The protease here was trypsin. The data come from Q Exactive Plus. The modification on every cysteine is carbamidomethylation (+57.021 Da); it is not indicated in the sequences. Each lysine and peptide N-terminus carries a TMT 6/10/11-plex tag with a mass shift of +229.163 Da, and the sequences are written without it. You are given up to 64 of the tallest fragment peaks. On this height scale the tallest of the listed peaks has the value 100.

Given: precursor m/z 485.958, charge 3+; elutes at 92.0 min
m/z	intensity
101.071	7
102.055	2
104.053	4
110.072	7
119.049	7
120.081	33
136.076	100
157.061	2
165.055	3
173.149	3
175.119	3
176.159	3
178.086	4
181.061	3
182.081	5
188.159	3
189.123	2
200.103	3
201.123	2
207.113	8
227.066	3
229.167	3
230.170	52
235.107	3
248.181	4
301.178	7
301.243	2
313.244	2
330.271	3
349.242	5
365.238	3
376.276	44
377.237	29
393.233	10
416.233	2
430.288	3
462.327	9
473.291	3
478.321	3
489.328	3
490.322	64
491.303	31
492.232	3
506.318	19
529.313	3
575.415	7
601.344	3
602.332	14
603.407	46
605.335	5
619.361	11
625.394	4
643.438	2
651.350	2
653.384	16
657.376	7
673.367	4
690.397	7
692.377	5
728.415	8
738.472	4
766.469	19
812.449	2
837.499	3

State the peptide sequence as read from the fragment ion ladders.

The precursor m/z of 485.958 at charge 3+ translates to a neutral mass of 1454.852 Da.

Series: y; read from: C-terminus; start: water plus a proton (19.018):
y1 376.276: +357.258 = K(+229.16)
y2 491.303: +115.027 = D
y3 619.361: +128.058 = Q
y4 690.397: +71.036 = A
From the final y ion to the full peptide (MH+): 765.46 = an open gap

b fragments, read from the N-terminus, starting with one proton (1.007):
b1 377.237: +376.230 = F with the terminal +229.16
b2 490.322: +113.085 = L/I
b3 603.407: +113.085 = L/I
b4 766.469: +163.062 = Y
b5 837.499: +71.030 = A
(MH+ - H2O) less the final b ion: 600.35 = an open gap

Result: FLIYAQDK, 1454.854 Da (calculated). The ladders do not distinguish L from I.

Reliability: 0.99
Peak identities:
- 376.276: y1
- 491.303: y2
- 619.361: y3
- 690.397: y4
- 377.237: b1
- 490.322: b2
- 603.407: b3
- 766.469: b4
- 837.499: b5
- 473.291: y2-18
- 601.344: y3-18
- 602.332: y3-17
- 301.178: y3-18^2+
- 673.367: y4-17
- 349.242: a1
- 462.327: a2
- 575.415: a3
- 738.472: a4
- 200.103: int(AQ)
- 207.113: int(YA-28)
- 235.107: int(YA)
- 101.071: imm Q
- 120.081: imm F
- 136.076: imm Y
- 230.170: intact tag